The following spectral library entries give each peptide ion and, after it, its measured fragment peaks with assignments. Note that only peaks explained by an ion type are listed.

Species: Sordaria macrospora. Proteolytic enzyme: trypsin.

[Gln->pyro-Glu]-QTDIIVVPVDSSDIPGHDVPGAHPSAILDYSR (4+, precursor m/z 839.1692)
-----
1888.933: 1.00 [y18]
1383.705: 0.82 [y13]
1021.532: 0.75 [y9]
441.198: 0.74 [b4]
554.282: 0.64 [b5]
413.202: 0.62 [a4]
653.348: 0.30 [b6]
2602.248: 0.29 [y25]
601.246: 0.25 [internal-PVDSSD]
1482.769: 0.21 [y14]
868.101: 0.18 [y25+++]
425.214: 0.16 [y3]
506.236: 0.16 [internal-PGHDV]
2002.014: 0.15 [y19]
526.287: 0.13 [a5]
312.155: 0.12 [internal-PVD]
1158.591: 0.11 [y10]
407.166: 0.09 [internal-PGHD]
2406.113: 0.09 [y23]
2204.062: 0.08 [y21]
2505.186: 0.08 [y24]
1146.555: 0.06 [y22++ isotope]
1203.581: 0.06 [y23++]
328.113: 0.05 [b3]
901.119: 0.05 [b27+++]
924.468: 0.04 [y8]
1791.873: 0.04 [y17]
399.186: 0.04 [internal-PVDS]
1146.063: 0.03 [y22++]
1597.771: 0.03 [y15]
944.970: 0.03 [y18++]
405.125: 0.03 [internal-DSSD]
837.436: 0.03 [y7]
799.396: 0.03 [y15++]
1286.630: 0.03 [y12]
1059.012: 0.03 [y20++]
-----
Probability correct: 99%

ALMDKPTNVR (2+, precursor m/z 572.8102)
-----
586.330: 1.00 [y5]
157.133: 0.44 [a2]
185.129: 0.35 [b2]
714.423: 0.34 [y6]
86.097: 0.32 [L/I immonium]
829.450: 0.32 [y7]
960.490: 0.22 [y8]
480.749: 0.21 [y8++]
104.053: 0.17 [M immonium]
244.129: 0.16 [internal-DK]
84.081: 0.16 [K-NH3 immonium]
175.119: 0.12 [y1]
357.715: 0.10 [y6++]
537.289: 0.04 [y9++]
812.422: 0.03 [y7-NH3]
431.196: 0.03 [b4]
569.300: 0.03 [y5-NH3]
375.170: 0.02 [internal-MDK]
568.321: 0.02 [y5-H2O]
247.074: 0.02 [internal-MD]
271.145: 0.02 [b5-H2O++]
88.040: 0.01 [D immonium]
129.112: 0.01 [R immonium]
-----
Probability correct: 99%

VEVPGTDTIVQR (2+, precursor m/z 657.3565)
-----
986.526: 1.00 [y9]
229.118: 0.69 [b2]
493.767: 0.54 [y9++]
889.471: 0.23 [y8]
201.123: 0.18 [a2]
484.761: 0.18 [y9-H2O++]
616.378: 0.15 [y5]
832.453: 0.09 [y7]
731.404: 0.08 [y6]
543.302: 0.06 [y10++]
1085.597: 0.06 [y10]
328.186: 0.06 [b3]
155.081: 0.05 [internal-PG]
371.155: 0.05 [internal-PGTD]
402.245: 0.05 [y3]
175.119: 0.04 [y1]
515.332: 0.03 [y4]
814.439: 0.03 [y7-H2O]
968.512: 0.03 [y9-H2O]
256.129: 0.03 [internal-PGT]
303.178: 0.02 [y2]
871.461: 0.02 [y8-H2O]
197.129: 0.02 [internal-VP]
187.144: 0.02 [internal-TI-CO]
169.134: 0.01 [internal-VP-CO]
215.139: 0.01 [internal-TI]
-----
Probability correct: 99%

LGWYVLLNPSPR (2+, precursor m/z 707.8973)
-----
796.467: 1.00 [y7]
895.535: 0.86 [y8]
159.092: 0.78 [W immonium]
683.383: 0.64 [y6]
1058.601: 0.56 [y9]
570.298: 0.48 [y5]
456.257: 0.41 [y4]
357.192: 0.29 [b3]
244.108: 0.15 [internal-GW]
407.170: 0.14 [internal-GWY]
492.261: 0.12 [a4]
520.257: 0.12 [b4]
619.324: 0.11 [b5]
322.155: 0.11 [internal-WY-CO]
591.330: 0.11 [a5]
506.240: 0.08 [internal-GWYV]
272.173: 0.07 [y2]
350.149: 0.07 [internal-WY]
255.145: 0.07 [y2-NH3]
136.076: 0.06 [Y immonium]
553.272: 0.06 [y5-NH3]
1301.688: 0.06 [y11]
732.403: 0.06 [b6]
235.144: 0.05 [internal-YV-CO]
439.230: 0.04 [y4-NH3]
359.203: 0.04 [y3]
449.217: 0.04 [internal-WYV]
263.139: 0.03 [internal-YV]
704.409: 0.03 [a6]
175.119: 0.02 [y1]
1244.672: 0.02 [y10]
216.114: 0.02 [internal-GW-CO]
438.247: 0.01 [y4-H2O]
171.113: 0.01 [b2]
213.161: 0.01 [internal-VL]
552.288: 0.01 [y5-H2O]
-----
Probability correct: 99%

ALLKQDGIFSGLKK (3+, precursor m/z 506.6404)
-----
679.414: 1.00 [y6]
129.102: 0.77 [y1-H2O]
120.081: 0.70 [F immonium]
726.414: 0.68 [b7]
532.346: 0.64 [y5]
157.134: 0.47 [a2]
839.499: 0.26 [b8]
445.313: 0.25 [y4]
185.129: 0.22 [b2]
275.208: 0.16 [y2]
1092.598: 0.14 [y10]
242.186: 0.14 [internal-LK]
429.210: 0.11 [internal-KQDG]
667.392: 0.09 [y12++]
147.113: 0.09 [y1]
964.544: 0.08 [y9]
1075.577: 0.08 [y10-NH3]
292.127: 0.07 [internal-FSG]
849.511: 0.07 [y8]
661.399: 0.07 [y6-H2O]
207.113: 0.06 [internal-FS-CO]
130.087: 0.06 [y1-NH3]
610.851: 0.06 [y11++]
405.214: 0.06 [internal-GIFS]
257.198: 0.05 [y2-H2O]
274.119: 0.04 [internal-FSG-H2O]
485.273: 0.04 [b9-NH3++]
298.213: 0.03 [b3]
1074.586: 0.03 [y10-H2O]
235.107: 0.03 [internal-FS]
388.291: 0.03 [y3]
708.402: 0.03 [b7-H2O]
709.385: 0.03 [b7-NH3]
414.198: 0.03 [internal-QDGI]
669.396: 0.02 [b6]
792.492: 0.02 [y7]
370.246: 0.02 [internal-LKQ]
811.498: 0.02 [a8]
538.297: 0.02 [y10-NH3++]
266.677: 0.02 [y5++]
258.145: 0.02 [internal-SGL]
301.113: 0.02 [internal-QDG]
821.488: 0.01 [b8-H2O]
651.389: 0.01 [b6-H2O]
-----
Probability correct: 99%

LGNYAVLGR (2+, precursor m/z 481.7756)
-----
86.097: 1.00 [L/I immonium]
515.329: 0.69 [y5]
444.292: 0.37 [y4]
849.458: 0.30 [y8]
678.394: 0.25 [y6]
171.113: 0.22 [b2]
345.224: 0.21 [y3]
285.156: 0.21 [b3]
87.056: 0.17 [N immonium]
792.433: 0.16 [y7]
143.118: 0.16 [a2]
136.076: 0.15 [Y immonium]
250.119: 0.14 [internal-NY-CO]
232.140: 0.12 [y2]
832.430: 0.09 [y8-NH3]
72.081: 0.09 [V immonium]
175.119: 0.09 [y1]
420.222: 0.06 [a4]
278.113: 0.05 [internal-NY]
448.219: 0.03 [b4]
335.135: 0.03 [internal-GNY]
235.108: 0.03 [internal-YA]
349.149: 0.03 [internal-NYA]
328.199: 0.03 [y3-NH3]
158.092: 0.02 [y1-NH3]
172.071: 0.02 [internal-GN]
215.115: 0.02 [y2-NH3]
406.171: 0.02 [internal-GNYA]
775.409: 0.01 [y7-NH3]
257.161: 0.01 [a3]
284.198: 0.01 [internal-AVL]
-----
Probability correct: 99%